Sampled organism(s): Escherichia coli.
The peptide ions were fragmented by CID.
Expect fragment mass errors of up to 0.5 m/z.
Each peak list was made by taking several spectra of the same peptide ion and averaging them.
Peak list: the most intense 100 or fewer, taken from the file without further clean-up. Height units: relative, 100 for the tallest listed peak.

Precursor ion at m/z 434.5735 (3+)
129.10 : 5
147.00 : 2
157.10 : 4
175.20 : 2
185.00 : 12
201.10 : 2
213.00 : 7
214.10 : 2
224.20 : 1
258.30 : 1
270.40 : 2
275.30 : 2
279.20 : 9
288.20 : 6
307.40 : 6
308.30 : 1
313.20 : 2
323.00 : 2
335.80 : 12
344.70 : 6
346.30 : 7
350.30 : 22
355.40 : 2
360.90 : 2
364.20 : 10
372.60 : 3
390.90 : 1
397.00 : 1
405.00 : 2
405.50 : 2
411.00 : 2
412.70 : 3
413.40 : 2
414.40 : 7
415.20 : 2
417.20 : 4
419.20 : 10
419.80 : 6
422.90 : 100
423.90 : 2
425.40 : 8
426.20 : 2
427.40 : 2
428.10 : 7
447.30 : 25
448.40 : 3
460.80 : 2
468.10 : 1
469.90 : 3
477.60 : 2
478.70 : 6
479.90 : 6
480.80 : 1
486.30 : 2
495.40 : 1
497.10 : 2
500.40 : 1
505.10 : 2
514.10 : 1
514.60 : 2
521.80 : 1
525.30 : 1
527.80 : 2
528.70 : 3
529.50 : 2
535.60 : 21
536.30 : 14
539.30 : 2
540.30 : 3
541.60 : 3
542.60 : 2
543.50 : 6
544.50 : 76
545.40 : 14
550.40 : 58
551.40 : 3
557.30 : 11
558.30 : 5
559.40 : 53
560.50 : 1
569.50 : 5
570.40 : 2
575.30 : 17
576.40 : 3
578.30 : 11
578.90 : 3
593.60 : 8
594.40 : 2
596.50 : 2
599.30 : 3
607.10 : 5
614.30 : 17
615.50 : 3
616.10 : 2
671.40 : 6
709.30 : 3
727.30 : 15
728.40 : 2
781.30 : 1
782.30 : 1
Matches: {"ALKEGDIQTAQK": 0.99}
Matched intensity: 37%; Protein match: N-acetylneuraminate lyase (nanA, P0A6L4); Organism: Escherichia coli; Residues whose order the peaks leave open: A1-L2, E4-D6, A10-Q11
Marked peaks:
147.00	y1
185.00	b2
313.20	b3
335.80	y6-H2O²⁺
344.70	y6²⁺
346.30	y3
364.20	b7²⁺
419.20	b8-H2O²⁺
447.30	y4
448.40	y4+i
550.40	y10-H2O²⁺
557.30	y5-H2O
559.40	y10²⁺
575.30	y5
576.40	y5+i
578.30	b11²⁺
614.30	b6
727.30	b7
728.40	b7+i